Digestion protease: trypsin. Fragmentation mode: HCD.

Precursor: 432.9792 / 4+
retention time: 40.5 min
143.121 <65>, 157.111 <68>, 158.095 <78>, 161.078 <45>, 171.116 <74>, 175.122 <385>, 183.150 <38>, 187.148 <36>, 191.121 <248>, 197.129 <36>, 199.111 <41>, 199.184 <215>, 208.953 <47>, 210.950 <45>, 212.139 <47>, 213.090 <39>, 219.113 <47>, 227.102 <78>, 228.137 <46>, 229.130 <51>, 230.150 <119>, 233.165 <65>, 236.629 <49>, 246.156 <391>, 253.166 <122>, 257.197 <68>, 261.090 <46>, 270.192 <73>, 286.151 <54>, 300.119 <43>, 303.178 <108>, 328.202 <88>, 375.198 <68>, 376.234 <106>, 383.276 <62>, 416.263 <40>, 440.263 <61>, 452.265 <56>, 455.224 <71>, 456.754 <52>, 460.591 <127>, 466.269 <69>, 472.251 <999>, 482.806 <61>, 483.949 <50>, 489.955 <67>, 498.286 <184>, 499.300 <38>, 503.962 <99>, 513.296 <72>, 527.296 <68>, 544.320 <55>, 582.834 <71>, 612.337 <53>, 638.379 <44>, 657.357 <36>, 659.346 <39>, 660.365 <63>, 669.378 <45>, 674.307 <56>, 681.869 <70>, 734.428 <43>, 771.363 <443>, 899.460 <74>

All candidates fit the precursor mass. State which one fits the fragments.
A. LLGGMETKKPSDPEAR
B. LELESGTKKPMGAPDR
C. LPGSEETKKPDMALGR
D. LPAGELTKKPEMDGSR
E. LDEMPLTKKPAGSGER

A

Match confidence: firm
Peak assignments: 158.095 -> y1-NH3+, 175.122 -> y1+, 199.184 -> a2+, 212.139 -> int. TK-H2O, 227.102 -> int. PE, 229.130 -> y2-NH3+, 230.150 -> int. TK, 236.629 -> y4++, 246.156 -> y2+, 257.197 -> int. KK, 261.090 -> int. ME, 300.119 -> int. PSD, 375.198 -> y3+, 455.224 -> y4-NH3+, 472.251 -> b5+, 674.307 -> y6+, 771.363 -> y7+, 899.460 -> y8+
Probable co-eluting peptide: LRLPRDQIQR [z=3] - 270.192 -> b2+, 303.178 -> y2+, 383.276 -> b3+, 416.263 -> y3+, 544.320 -> y4+, 659.346 -> y5+